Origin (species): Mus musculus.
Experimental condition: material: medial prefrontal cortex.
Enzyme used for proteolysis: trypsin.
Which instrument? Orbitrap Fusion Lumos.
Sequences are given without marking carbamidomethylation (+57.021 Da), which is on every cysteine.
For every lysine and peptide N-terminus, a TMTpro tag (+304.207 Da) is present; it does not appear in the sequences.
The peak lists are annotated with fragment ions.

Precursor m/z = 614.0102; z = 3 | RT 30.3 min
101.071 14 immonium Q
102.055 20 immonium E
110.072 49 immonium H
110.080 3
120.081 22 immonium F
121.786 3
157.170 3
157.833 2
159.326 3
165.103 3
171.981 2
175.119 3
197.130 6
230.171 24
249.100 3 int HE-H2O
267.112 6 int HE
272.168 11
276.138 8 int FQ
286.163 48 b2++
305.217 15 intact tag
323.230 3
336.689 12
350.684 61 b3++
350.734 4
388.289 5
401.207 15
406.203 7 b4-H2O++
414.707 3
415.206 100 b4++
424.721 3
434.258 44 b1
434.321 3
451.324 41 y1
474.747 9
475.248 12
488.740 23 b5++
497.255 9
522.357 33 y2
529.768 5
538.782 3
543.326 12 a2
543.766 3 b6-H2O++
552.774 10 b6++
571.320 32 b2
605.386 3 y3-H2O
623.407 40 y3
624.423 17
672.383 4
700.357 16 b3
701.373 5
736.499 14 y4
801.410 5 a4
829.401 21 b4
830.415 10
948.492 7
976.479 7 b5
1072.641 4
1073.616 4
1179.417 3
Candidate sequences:
1. EHEEFQITAK (prob. 0.99)
Modifications: only the fixed ones; Calculated mass: 1839.0024 Da; Error: +3.5 ppm; Species: Mus musculus; Neutral mass: 1839.009 Da